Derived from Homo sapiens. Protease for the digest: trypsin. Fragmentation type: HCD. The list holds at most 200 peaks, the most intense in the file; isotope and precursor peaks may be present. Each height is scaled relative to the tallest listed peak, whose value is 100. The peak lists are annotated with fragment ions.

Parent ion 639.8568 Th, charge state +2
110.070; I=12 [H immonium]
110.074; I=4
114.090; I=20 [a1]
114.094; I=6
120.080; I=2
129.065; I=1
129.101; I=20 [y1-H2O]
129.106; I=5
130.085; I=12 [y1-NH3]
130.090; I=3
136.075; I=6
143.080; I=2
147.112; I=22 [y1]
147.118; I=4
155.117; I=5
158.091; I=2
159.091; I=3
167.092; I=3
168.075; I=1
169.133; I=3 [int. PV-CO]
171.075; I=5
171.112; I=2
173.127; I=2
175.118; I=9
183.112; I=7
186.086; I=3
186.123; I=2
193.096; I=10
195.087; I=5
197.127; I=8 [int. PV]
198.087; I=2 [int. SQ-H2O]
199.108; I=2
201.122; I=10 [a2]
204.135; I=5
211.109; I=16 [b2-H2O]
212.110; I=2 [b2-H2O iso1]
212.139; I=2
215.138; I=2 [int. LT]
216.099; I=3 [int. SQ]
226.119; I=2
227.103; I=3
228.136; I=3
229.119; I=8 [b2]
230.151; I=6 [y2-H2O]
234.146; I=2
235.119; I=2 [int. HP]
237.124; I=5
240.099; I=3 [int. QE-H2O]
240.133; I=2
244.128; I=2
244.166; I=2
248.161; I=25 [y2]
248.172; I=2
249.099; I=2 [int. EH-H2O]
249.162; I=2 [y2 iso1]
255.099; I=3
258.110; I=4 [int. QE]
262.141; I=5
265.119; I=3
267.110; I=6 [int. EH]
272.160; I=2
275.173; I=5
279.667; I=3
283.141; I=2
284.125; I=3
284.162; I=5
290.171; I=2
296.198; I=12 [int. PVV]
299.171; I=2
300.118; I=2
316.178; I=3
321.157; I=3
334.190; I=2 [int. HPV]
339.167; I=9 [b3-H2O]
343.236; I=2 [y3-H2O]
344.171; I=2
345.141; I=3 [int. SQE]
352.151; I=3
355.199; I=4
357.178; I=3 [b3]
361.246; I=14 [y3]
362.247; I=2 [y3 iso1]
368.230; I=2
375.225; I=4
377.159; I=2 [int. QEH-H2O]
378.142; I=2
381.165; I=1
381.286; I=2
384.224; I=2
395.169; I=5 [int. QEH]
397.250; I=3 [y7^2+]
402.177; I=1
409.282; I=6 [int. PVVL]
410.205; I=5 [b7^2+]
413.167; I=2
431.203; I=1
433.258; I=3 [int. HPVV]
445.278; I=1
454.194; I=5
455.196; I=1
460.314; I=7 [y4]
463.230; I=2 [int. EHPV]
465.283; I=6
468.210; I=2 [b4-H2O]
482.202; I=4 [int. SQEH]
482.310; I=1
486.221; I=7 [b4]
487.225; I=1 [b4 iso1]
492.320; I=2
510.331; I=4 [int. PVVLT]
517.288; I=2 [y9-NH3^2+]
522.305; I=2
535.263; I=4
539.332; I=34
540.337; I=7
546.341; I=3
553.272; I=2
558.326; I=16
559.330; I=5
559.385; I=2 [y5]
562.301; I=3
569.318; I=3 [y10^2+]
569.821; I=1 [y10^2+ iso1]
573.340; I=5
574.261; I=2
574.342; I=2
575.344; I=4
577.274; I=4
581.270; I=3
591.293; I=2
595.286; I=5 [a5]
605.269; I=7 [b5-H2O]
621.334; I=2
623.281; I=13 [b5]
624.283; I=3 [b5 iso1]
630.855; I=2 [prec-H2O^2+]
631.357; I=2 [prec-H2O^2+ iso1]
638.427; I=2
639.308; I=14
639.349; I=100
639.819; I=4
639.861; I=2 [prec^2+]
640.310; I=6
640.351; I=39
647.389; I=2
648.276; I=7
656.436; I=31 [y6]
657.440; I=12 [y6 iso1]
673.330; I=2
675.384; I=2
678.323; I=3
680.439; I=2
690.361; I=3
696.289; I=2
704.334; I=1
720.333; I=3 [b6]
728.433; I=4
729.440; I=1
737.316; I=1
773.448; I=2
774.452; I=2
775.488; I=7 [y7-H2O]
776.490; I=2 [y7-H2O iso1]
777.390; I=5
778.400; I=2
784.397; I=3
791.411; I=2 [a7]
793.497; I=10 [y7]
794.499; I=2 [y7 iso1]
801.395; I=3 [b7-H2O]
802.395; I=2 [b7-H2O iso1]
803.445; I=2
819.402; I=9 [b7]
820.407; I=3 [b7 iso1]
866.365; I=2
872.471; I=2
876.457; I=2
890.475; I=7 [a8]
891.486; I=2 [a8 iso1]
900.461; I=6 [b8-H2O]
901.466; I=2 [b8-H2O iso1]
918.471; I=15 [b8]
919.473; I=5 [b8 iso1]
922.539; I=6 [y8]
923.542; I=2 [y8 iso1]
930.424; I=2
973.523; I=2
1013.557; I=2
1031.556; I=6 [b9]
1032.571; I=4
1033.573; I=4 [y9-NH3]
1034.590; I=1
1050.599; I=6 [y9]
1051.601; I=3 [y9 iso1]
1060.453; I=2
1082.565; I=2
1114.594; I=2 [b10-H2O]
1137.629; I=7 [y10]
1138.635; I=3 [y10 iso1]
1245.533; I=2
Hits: {"[Acetyl]-VSQEHPVVLTK": 0.99}
Molecular formula: C57H95N15O18
Theoretical neutral mass: 1277.6980 Da
Bonds covered: 10 of 10
Protein: Carbamoyl-phosphate synthase [ammonia], mitochondrial (CPS1, P31327)
Protein positions: 1158-1168
Protein's organism: Homo sapiens
Precursor neutral mass: 1277.699 Da